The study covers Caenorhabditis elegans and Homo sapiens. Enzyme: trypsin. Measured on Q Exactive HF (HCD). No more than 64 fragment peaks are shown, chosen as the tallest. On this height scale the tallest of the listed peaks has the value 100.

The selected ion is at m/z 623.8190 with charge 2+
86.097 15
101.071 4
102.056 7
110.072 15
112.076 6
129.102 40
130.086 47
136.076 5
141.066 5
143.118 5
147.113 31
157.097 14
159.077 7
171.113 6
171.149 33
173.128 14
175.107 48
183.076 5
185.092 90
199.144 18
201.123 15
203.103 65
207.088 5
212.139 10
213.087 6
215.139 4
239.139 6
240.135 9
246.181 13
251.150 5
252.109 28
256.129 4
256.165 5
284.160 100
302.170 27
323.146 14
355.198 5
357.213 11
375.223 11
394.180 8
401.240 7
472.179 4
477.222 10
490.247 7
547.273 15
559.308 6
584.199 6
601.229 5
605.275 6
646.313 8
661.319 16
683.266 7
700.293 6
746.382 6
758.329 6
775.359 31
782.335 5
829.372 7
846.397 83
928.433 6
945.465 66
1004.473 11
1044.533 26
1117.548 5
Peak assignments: 102.06: imm E, 129.10: y1-H2O, 130.09: y1-NH3, 143.12: int(VA-CO), 147.11: y1, 171.11: int(VA), 171.15: int(VV-CO), 173.13: int(TV-CO), 175.11: a2, 185.09: b2-H2O, 199.14: int(VV), 201.12: int(TV), 203.10: b2, 246.18: y2, 284.16: b3-H2O, 302.17: b3, 357.21: y3-H2O, 375.22: y3, 401.24: b4, 490.25: y4, 547.27: y5, 661.32: y6, 758.33: y7-NH3, 775.36: y7, 829.37: y8-NH3, 846.40: y8, 928.43: y9-NH3, 945.47: y9, 1044.53: y10
Likeliest peptide: TTVVANNGDEVK
Reliability: confident, 99%
Chemical formula: C51H87N15O21 | Bonds covered: 10 of 11 | Measured neutral mass: 1245.623 Da | Stretches of unproven order: none